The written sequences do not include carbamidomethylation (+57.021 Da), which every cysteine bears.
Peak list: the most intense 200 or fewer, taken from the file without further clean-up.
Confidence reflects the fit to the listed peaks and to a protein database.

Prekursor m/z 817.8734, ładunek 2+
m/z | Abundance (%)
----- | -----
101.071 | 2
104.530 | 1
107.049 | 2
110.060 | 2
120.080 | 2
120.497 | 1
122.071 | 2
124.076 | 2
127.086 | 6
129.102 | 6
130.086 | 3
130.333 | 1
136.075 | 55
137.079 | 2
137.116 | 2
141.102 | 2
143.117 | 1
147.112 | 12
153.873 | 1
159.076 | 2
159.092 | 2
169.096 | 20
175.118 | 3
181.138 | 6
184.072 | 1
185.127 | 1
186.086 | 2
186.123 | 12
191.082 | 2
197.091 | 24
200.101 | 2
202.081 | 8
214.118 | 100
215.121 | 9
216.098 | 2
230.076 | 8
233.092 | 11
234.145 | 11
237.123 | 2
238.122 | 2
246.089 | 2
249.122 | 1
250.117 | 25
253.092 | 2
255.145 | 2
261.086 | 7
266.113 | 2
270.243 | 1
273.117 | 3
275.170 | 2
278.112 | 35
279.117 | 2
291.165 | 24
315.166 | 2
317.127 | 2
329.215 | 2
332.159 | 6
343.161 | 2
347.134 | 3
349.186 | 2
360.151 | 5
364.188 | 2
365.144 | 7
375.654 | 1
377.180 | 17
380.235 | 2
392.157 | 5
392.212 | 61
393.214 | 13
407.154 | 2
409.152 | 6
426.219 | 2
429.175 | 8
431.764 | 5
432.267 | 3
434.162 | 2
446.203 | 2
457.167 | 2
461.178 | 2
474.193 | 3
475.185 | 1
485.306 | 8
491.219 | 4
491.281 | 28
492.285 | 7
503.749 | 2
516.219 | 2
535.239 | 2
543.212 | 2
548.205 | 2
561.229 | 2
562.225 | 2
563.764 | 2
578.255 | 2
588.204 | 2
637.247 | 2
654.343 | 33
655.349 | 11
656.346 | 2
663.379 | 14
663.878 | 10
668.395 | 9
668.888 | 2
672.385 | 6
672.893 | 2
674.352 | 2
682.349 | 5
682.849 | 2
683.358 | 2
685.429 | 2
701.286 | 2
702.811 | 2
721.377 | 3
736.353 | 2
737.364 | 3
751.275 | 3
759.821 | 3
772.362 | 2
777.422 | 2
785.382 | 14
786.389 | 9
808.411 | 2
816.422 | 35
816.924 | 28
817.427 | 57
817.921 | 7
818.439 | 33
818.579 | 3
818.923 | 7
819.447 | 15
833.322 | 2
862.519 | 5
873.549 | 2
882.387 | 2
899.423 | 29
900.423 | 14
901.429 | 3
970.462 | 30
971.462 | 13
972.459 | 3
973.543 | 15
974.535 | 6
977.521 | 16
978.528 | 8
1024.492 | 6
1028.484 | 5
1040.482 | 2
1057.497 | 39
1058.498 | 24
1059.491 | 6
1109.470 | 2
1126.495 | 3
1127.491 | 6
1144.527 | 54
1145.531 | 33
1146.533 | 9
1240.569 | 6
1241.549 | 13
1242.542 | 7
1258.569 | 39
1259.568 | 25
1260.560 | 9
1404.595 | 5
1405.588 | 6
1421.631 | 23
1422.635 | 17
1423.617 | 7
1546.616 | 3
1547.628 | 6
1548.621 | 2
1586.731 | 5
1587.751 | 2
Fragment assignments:
ion	m/z
b2	214.118
y4	392.212
immonium Y	136.075
y11	1144.527
y10	1057.497
y12	1258.569
int. NY	278.112
y11 13C	1145.531
y6	654.343
y9	970.462
y8	899.423
y5	491.281
y12 13C	1259.568
int. NY-CO	250.117
b2-NH3	197.091
y10 13C	1058.498
y3	291.165
y13	1421.631
y13 13C	1422.635
b3	377.180
y7	785.382
y8 13C	900.423
y4 13C	393.214
y9 13C	971.462
y12-NH3	1241.549
a2	186.123
y1	147.112
y2	234.145
y6 13C	655.349
y11 13C2	1146.533
y7 13C	786.389
b2 13C	215.121
int. NS	202.081
y12-NH3 13C	1242.542
int. YNS	365.144
y5 13C	492.285
y1-H2O	129.102
int. NMY	409.152
y11-NH3	1127.491
y12-H2O	1240.569
y13-NH3 13C	1405.588
y13-NH3	1404.595
b3-NH3	360.151
int. NYN	392.157
b4	491.219
y9 13C2	972.459
b4-NH3	474.193
y8 13C2	901.429
y1-NH3	130.086
int. SAN	273.117
int. YNS-H2O	347.134
y14-NH3^2+	759.821
immonium Y 13C	137.079
b5-NH3	561.229
y13-NH3^2+	702.811
a3	349.186
y11-H2O^2+	563.764
int. NY 13C	279.117
b5	578.255
int. NM	246.089
y6 13C2	656.346
int. AN	186.086
int. SA	159.076
int. YVT	364.188
int. ANM	317.127
int. NS-H2O	184.072
Possible sequences:
1) VNYNSSANMYVTGSK	firm
Theoretical neutral mass: 1633.7406 Da | Explained intensity: 64% | Protein match: Cleavage stimulation factor subunit 1 (CSTF1, Q05048) | Precursor neutral mass: 1633.732 Da

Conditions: The material is from Homo sapiens. Fragmentation | HCD.